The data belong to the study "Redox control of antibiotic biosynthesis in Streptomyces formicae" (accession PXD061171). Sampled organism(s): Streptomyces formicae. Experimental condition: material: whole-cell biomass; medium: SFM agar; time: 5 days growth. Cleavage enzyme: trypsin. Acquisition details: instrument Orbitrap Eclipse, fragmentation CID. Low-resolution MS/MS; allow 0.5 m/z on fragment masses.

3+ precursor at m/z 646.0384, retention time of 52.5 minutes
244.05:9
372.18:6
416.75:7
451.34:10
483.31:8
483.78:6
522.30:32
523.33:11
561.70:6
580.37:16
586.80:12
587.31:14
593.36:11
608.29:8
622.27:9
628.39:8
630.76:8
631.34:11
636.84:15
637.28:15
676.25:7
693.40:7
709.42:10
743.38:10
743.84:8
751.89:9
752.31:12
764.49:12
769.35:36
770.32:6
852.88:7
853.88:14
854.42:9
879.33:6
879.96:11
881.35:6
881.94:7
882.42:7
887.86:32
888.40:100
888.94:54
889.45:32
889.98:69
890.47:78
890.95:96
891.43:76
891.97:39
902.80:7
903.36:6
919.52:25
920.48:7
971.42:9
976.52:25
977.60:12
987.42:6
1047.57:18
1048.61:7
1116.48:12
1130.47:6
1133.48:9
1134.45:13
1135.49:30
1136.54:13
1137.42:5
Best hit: [TMTpro]-ELERPNEAIEK[TMTpro]
Confidence: probable
Bonds covered: 8 of 10
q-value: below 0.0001
Protein: Deacetylase (Secreted protein) (KY5_6402c, A0A291QHY7)
Residues: 155-165
Observed mass: 1935.093 Da
Peak labels: 451.34 y1+ | 580.37 y2+ | 693.40 y3+ | 764.49 y4+ | 631.34 y8++ | 752.31 y10++ | 676.25 b3+ | 416.75 b4++ | 522.30 b6++ | 587.31 b7++